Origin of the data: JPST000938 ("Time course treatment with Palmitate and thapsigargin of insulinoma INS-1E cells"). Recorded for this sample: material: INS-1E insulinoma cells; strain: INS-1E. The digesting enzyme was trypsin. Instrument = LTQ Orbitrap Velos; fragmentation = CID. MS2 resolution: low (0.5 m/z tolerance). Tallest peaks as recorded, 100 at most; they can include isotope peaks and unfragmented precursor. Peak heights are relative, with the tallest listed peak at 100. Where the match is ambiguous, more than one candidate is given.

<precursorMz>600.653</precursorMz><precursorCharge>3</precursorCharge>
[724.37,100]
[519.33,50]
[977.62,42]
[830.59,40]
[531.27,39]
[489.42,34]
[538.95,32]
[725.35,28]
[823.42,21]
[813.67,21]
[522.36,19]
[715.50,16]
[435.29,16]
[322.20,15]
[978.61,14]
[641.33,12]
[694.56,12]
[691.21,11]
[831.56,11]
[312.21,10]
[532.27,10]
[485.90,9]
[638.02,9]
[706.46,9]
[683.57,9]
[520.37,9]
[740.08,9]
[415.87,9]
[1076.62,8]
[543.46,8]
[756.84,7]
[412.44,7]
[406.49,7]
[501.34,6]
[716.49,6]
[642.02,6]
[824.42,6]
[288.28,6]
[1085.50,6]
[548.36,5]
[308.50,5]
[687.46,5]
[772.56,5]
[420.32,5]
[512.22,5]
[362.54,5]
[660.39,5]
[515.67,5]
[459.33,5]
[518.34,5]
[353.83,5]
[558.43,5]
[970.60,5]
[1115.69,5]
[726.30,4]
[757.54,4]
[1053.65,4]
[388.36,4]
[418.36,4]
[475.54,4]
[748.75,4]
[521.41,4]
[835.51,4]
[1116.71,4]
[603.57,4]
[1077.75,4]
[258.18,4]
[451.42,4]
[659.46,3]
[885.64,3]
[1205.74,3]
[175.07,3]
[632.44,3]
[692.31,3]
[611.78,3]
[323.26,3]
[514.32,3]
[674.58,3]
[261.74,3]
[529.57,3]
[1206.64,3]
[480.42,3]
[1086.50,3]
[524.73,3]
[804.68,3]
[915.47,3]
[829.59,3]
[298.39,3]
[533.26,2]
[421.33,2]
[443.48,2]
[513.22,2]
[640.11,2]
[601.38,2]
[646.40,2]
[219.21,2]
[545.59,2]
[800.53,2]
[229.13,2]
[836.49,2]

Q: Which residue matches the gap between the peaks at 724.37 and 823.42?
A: The residue mass of valine (V) is 99.07, which matches the gap of 99.05.

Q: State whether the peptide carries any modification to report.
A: Yes - an iTRAQ 8-plex tag on the N-terminus, carbamidomethylation on C9 and oxidation on M11.

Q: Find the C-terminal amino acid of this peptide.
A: Arginine, written R.

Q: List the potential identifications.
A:
  (+304.21)-TLPVDFVEC(+57.02)LM(+15.99)R	highly likely

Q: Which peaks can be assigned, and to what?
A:
| m/z | ion |
|---|---|
| 175.07 | y1+ |
| 322.20 | y2+ |
| 435.29 | y3+ |
| 724.37 | y5+ |
| 823.42 | y6+ |
| 485.90 | y7++ |
| 1085.50 | y8+ |
| 641.33 | y10++ |
| 519.33 | b2+ |
| 715.50 | b4+ |
| 830.59 | b5+ |
| 415.87 | b5++ |
| 977.62 | b6+ |
| 489.42 | b6++ |
| 1076.62 | b7+ |
| 538.95 | b7++ |
| 1205.74 | b8+ |
| 683.57 | b9++ |
| 740.08 | b10++ |
| 813.67 | b11++ |
| 501.34 | b2-H2O+ |
| 520.37 | b2+ 13C |
| 716.49 | b4+ 13C |
| 725.35 | y5+ 13C |
| 824.42 | y6+ 13C |
| 831.56 | b5+ 13C |
| 978.61 | b6+ 13C |
| 1077.75 | b7+ 13C |
| 1086.50 | y8+ 13C |
| 1206.64 | b8+ 13C |

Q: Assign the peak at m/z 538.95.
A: m/z 538.95 is labelled b7++, which refers to the first 7 residues (TLPVDFV), charge 2+.

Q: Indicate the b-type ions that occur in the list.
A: b2, b4, b5, b6, b7, b8, b9, b10 and b11.

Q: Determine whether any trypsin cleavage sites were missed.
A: Missed cleavages: none.